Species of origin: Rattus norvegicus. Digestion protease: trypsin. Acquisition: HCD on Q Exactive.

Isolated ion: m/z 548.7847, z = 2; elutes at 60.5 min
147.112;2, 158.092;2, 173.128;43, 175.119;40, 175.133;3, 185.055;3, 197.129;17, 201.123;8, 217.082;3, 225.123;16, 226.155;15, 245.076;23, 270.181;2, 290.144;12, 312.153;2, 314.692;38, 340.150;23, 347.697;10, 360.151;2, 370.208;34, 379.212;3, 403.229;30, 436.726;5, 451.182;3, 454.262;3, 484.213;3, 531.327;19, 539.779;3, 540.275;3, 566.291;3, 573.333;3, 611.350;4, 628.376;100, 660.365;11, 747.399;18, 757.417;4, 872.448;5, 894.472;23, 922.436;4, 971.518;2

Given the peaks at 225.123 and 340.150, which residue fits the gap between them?
With a residue mass of 115.027, aspartate (D) matches the gap of 115.027.

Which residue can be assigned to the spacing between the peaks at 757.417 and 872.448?
The residue matching the gap of 115.031 is aspartate (D), residue mass 115.027.

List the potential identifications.
[Gln->pyro-Glu]-QLDEPKLDR
Estimated confidence: secure, 99%

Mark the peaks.
  175.119 y1
  290.144 y2
  403.229 y3
  531.327 y4
  628.376 y5
  314.692 y5^2
  757.417 y6
  379.212 y6^2
  872.448 y7
  436.726 y7^2
  225.123 b2
  340.150 b3
  158.092 y1-17
  611.350 y5-17
  370.208 y6-18^2
  451.182 b4-18
  197.129 a2
  312.153 a3
  539.779 precursor-18^2
  540.275 precursor-17^2
  217.082 internal DE-28
  226.155 internal PK
  245.076 internal DE
  454.262 internal PKLD